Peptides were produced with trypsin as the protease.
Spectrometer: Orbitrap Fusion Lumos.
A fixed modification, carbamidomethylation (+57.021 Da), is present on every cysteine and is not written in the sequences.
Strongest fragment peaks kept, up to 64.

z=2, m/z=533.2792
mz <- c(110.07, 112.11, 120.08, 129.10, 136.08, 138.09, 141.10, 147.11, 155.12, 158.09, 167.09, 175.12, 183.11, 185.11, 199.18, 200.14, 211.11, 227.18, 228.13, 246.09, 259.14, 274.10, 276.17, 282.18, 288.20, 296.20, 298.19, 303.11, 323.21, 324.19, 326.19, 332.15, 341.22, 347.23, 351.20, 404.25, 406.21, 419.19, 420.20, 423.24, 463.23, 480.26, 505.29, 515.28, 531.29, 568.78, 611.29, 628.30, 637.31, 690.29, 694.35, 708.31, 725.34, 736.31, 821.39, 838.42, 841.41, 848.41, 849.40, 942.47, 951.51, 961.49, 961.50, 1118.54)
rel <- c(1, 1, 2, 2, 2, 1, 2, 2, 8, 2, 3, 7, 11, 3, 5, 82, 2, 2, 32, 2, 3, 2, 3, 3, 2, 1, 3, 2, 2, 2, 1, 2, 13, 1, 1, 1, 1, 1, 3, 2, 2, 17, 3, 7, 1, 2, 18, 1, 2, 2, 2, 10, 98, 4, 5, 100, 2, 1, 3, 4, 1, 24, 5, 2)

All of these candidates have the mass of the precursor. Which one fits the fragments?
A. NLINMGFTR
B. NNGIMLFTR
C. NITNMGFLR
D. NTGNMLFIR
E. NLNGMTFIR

Best fit: A

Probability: 99%
Fragment annotation: y1+ +R (175.12), y2+ +T (276.17), y3+ +F (423.24), y4+ +G (480.26), y5+ +M (611.29), y6+ +N (725.34), y7+ +I (838.42), y8+ +L (951.51), b2+ +NL (228.13), b3+ +I (341.22), y1-NH3+ (158.09), y2-NH3+ (259.14), y3-NH3+ (406.21), y4-NH3+ (463.23), y6-NH3+ (708.31), y7-NH3+ (821.39), b2-NH3+ (211.11), b3-H2O+ (323.21), b3-NH3+ (324.19), a2+ (200.14), int LI-CO (199.18), int LI (227.18), int NM (246.09), int NMG (303.11), Imm-F (120.08)